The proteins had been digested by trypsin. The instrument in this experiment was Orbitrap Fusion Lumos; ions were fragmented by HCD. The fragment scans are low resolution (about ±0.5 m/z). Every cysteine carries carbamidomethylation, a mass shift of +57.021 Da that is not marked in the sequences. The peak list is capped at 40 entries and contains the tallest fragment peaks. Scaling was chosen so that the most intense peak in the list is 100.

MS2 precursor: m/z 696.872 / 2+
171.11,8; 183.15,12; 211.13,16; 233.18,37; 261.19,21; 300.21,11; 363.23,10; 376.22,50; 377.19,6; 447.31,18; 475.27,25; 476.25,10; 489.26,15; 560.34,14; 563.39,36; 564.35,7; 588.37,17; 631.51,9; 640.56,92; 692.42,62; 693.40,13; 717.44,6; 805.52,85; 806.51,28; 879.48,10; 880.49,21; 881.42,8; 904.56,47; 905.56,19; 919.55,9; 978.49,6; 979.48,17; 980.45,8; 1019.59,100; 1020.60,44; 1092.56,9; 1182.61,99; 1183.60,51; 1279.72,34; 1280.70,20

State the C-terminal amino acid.
R = arginine.

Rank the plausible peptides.
1) IPYDVLESISTR [99%]

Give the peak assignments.
| m/z | ion |
|---|---|
| 363.23 | y3 +STR |
| 563.39 | y5 +SI |
| 692.42 | y6 +E |
| 805.52 | y7 +L |
| 904.56 | y8 +V |
| 1019.59 | y9 +D |
| 1182.61 | y10 +Y |
| 1279.72 | y11 +P |
| 640.56 | y11++ |
| 211.13 | b2 +IP |
| 489.26 | b4 +YD |
| 588.37 | b5 +V |
| 631.51 | y11-H2O++ |
| 183.15 | a2 |
| 560.34 | a5 |
| 564.35 | y5 M+1 |
| 693.40 | y6 M+1 |
| 806.51 | y7 M+1 |
| 905.56 | y8 M+1 |
| 1020.60 | y9 M+1 |
| 1183.60 | y10 M+1 |
| 1280.70 | y11 M+1 |